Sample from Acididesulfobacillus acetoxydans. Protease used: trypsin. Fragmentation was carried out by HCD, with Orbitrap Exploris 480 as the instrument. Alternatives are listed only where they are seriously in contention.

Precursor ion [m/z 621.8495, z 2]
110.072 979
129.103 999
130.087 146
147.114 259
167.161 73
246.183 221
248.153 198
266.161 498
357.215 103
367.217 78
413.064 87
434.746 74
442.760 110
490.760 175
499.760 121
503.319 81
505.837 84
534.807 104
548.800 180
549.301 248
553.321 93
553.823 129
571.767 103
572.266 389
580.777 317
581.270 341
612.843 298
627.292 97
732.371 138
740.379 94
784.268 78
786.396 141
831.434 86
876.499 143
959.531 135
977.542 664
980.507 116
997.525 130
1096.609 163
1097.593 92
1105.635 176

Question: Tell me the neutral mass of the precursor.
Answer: 1241.684 Da, calculated as (m/z − 1.00728) × 2.

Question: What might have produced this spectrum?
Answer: HKTMEIKEVK
ID confidence: 0.99

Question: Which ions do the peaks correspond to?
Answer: immonium H 110.072 | y1-H2O 129.103 | y1-NH3 130.087 | y1 147.114 | y2 246.183 | b2-H2O 248.153 | b2 266.161 | y3-H2O 357.215 | b3 367.217 | b7++ 434.746 | b8-NH3++ 490.760 | y4 503.319 | b9++ 548.800 | y9++ 553.321 | precursor-H2O++ 612.843 | b5 627.292 | b6 740.379 | y7 876.499 | y8-H2O 959.531 | y8 977.542 | b8-NH3 980.507 | b8 997.525 | b9 1096.609 | y9 1105.635

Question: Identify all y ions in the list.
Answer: y1, y2, y4, y7, y8 and y9.